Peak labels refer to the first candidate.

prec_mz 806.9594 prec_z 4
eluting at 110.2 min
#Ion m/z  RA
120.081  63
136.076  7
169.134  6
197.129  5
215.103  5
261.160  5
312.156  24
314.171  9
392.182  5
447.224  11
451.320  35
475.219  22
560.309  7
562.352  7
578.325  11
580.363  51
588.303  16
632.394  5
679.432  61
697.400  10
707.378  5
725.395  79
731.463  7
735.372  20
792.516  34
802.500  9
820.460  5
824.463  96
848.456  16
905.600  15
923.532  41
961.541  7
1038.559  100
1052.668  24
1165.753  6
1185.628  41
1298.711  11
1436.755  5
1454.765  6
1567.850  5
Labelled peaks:
- y1, 451.320
- y2, 580.363
- y3, 679.432
- y4, 792.516
- y5, 905.600
- y6, 1052.668
- y7, 1165.753
- b2, 578.325
- b3, 725.395
- b4, 824.463
- b5, 923.532
- b6, 1038.559
- b7, 1185.628
- b8, 1298.711
- y2-H2O, 562.352
- b3-H2O, 707.378
- b10-H2O, 1454.765
- b11-H2O, 1567.850
- a3, 697.400
- int(PV-CO), 169.134
- int(PV), 197.129
- int(VD), 215.103
- int(FI), 261.160
- int(PVD), 312.156
- int(VVD), 314.171
- int(DYI), 392.182
- int(PVDY), 475.219
- int(PVDYI), 588.303
- int(PVDYIF), 735.372
- immonium F, 120.081
- immonium Y, 136.076
Peptide call: [TMTpro]-SWFVVDFISSIPVDYIFLIVEK[TMTpro]
Probability: 99%
Molecular formula: C146[13C]14H240N26[15N]4O39 | Precursor mass error: +0.5 ppm | Intensity explained: 92% | Organism: Rattus norvegicus | Measured neutral mass: 3223.808 Da

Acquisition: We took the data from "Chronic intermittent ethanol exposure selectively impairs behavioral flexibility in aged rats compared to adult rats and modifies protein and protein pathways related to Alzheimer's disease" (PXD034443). Organism of origin: Rattus norvegicus. The sample: material: hippocampus; time: young adult (8 weeks old at start); tmt mix: ethanol gavage and water gavage rats; fraction: 2. Cleaved with trypsin. Mass spectrometer: Q Exactive HF.